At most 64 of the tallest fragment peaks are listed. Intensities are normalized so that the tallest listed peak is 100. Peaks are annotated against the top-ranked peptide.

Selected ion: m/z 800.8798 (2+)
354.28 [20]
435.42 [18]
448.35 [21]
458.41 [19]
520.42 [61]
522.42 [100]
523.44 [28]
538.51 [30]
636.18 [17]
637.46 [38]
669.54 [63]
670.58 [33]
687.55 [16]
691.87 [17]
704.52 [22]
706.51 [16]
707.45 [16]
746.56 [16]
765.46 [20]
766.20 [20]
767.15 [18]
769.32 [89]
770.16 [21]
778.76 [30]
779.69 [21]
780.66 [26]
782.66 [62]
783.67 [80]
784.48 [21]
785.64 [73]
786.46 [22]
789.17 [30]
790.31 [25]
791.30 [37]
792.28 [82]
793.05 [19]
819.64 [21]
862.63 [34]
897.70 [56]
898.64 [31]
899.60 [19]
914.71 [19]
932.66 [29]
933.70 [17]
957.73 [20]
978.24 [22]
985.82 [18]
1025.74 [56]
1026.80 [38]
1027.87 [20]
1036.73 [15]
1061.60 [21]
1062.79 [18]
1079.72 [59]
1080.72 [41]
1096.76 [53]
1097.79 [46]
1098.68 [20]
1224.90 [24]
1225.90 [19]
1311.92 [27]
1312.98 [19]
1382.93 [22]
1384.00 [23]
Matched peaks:
435.42 y3 +LM[Oxidation]R
522.42 y4 +S
669.54 y5 +F
782.66 y6 +L
897.70 y7 +D
1025.74 y8 +Q
1096.76 y9 +A
1224.90 y10 +Q
1311.92 y11 +S
1382.93 y12 +A
704.52 b7
819.64 b8 +D
932.66 b9 +L
1079.72 b10 +F
687.55 b7-NH3
914.71 b9-H2O
1061.60 b10-H2O
792.28 precursor-H2O 2+
523.44 y4 M+1
670.58 y5 M+1
898.64 y7 M+1
933.70 b9 M+1
1026.80 y8 M+1
1080.72 b10 M+1
1097.79 y9 M+1
1225.90 y10 M+1
1312.98 y11 M+1
1384.00 y12 M+1
Matches:
1) AM[Oxidation]ASQAQDLFSLM[Oxidation]R (near certain, 99%)
Modifications: oxidation on M2 and oxidation on M13 | Formula: C66H109N19O23S2 | Precursor error: +4.1 ppm | Intensity explained: 51% | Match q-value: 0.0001 | Residues the ladder does not order: A1-M2, L12-R14

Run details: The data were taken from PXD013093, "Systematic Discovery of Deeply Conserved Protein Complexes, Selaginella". Derived from Selaginella moellendorffii. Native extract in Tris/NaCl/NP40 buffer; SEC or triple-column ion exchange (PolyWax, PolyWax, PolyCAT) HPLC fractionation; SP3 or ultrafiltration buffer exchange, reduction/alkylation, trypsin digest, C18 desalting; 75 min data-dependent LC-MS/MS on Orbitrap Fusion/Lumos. Sample details: run type: fraction series; material: green tissue; extract: native protein extract, size exclusion chromatography; fraction: SEC fraction 20. The proteins had been digested by trypsin. Spectra from Orbitrap Fusion Lumos. Expect fragment mass errors of up to 0.5 m/z.